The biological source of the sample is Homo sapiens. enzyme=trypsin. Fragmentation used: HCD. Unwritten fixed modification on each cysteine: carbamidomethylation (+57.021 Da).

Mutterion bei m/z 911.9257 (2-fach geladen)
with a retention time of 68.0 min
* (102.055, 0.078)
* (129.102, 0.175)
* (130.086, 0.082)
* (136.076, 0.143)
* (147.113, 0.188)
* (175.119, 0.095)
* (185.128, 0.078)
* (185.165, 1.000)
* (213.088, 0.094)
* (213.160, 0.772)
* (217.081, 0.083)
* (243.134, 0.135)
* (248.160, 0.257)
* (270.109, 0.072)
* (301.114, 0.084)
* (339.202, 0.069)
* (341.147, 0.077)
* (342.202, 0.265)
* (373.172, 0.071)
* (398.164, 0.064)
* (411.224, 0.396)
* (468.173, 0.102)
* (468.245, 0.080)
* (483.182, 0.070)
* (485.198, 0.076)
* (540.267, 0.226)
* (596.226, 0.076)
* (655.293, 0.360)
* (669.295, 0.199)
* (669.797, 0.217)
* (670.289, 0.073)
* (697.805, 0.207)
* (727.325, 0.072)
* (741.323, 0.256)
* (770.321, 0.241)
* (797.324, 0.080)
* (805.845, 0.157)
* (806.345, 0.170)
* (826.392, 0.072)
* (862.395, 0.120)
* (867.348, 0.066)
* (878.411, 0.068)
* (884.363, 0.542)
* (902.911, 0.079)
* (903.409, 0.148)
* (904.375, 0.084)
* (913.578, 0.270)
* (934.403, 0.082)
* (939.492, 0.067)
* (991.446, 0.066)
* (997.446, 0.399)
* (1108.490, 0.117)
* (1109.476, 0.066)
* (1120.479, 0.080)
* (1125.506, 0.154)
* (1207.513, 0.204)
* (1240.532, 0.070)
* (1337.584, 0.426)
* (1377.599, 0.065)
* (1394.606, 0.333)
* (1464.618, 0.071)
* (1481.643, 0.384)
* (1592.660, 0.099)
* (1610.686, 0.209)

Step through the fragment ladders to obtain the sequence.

For the precursor at m/z 911.9257 in charge state 2+, the neutral mass is 1821.837 Da.

Reading from the C-terminal end, the y series starts at water plus a proton (19.018):
y1 147.113: +128.095 = K
y2 248.160: +101.047 = T
y3 411.224: +163.064 = Y
y4 540.267: +129.043 = E
y5 655.293: +115.026 = possibly D
y6 770.321: +115.028 = D
y7 884.363: +114.042 = N
y8 997.446: +113.083 = L/I
y9 1125.506: +128.060 = Q
y10 1240.532: +115.026 = D
y11 1337.584: +97.052 = P
y12 1394.606: +57.022 = G
y13 1481.643: +87.037 = S
y14 1610.686: +129.043 = E
End of the y ladder to MH+: 212.16 = a mass that would fit L/I + V

With a proton (1.007) as the starting point, the b ladder from the N-terminus reads:
b2 213.160: +212.153 = a mass that would fit L/I + V
b3 342.202: +129.042 = E
b 826.392: +484.190 = a gap, left open

The steps fix {212.153}ESGPDQLND{115.026}EYTK, where a mass stands for residues that they leave open. Mass does not tell L from I, so L stands for either.

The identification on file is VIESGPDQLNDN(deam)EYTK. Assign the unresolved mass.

VI weighs 212.152, for the gap of 212.153.
N(deam) weighs 115.027, for the gap of 115.026.
Total: 1821.827 Da calculated, 1821.837 Da from the precursor.

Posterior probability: 99%
Annotation:
102.06,Imm-E
129.10,y1-H2O
130.09,y1-NH3
136.08,Imm-Y
147.11,y1
185.17,a2
213.09,internal PD
213.16,b2
217.08,internal ES
243.13,internal IE
248.16,y2
270.11,internal GPD
341.15,internal PDQ
342.20,b3
398.16,internal GPDQ
411.22,y3
468.25,b5-H2O
540.27,y4
655.29,y5
669.30,y11^2
669.80,y11^2 isotope
697.81,y12^2
741.32,y13^2
770.32,y6
797.32,y14-NH3^2
805.85,y14^2
806.35,y14^2 isotope
826.39,b8
884.36,y7
902.91,p-H2O^2
903.41,p-NH3^2
997.45,y8
1125.51,y9
1240.53,y10
1337.58,y11
1394.61,y12
1464.62,y13-NH3
1481.64,y13
1592.66,y14-H2O
1610.69,y14